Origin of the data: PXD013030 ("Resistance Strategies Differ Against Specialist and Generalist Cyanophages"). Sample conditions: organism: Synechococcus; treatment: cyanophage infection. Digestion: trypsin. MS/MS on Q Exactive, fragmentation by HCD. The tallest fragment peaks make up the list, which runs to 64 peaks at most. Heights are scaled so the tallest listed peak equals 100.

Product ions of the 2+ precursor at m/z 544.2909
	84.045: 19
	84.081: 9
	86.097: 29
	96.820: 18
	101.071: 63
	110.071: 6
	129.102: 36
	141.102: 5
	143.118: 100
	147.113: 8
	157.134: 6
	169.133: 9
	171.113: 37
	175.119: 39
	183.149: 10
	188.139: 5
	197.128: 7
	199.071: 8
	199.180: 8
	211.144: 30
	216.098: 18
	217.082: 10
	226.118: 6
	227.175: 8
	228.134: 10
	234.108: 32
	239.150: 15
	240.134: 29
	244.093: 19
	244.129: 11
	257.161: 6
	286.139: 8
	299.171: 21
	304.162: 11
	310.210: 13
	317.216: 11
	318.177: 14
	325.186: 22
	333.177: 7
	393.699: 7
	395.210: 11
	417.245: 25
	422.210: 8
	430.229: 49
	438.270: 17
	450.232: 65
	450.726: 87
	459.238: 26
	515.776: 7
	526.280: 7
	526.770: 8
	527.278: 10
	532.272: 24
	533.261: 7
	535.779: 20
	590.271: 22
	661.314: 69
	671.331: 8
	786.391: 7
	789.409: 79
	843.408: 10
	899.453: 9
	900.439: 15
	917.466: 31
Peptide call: GIQKEDIER
Probability: 99%
Calculated monoisotopic mass: 1086.5669 Da | Error: +0.3 ppm | Measured neutral mass: 1086.567 Da | Residues whose order the peaks leave open: none
Fragment annotation:
mz,ion
84.045,immonium E-H2O
84.081,immonium K-NH3
86.097,immonium L/I
101.071,immonium Q
143.118,a2
171.113,b2
175.119,y1
257.161,int. QK
299.171,b3
304.162,y2
395.210,y6²⁺
417.245,y3
450.232,y7-H2O²⁺
450.726,y7-NH3²⁺
459.238,y7²⁺
515.776,y8²⁺
532.272,y4
535.779,prec-NH3²⁺
661.314,y5
671.331,b6
789.409,y6
899.453,y7-H2O
900.439,y7-NH3
917.466,y7